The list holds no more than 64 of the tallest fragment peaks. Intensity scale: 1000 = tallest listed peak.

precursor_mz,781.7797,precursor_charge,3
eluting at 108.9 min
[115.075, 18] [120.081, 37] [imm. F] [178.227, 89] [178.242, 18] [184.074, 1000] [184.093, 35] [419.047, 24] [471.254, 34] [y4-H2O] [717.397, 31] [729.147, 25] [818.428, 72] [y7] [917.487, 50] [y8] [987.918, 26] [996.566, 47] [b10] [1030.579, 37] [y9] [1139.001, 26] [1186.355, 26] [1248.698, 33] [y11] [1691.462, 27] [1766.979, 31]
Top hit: LAVAEALTNLVFALVTDLQDVK
Confidence in the match: 0.60
Alternatives: something else (0.40)
Precursor neutral mass: 2342.317 Da

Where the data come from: For digestion, trypsin was used. The instrument was Orbitrap Fusion Lumos, and the fragmentation method was HCD.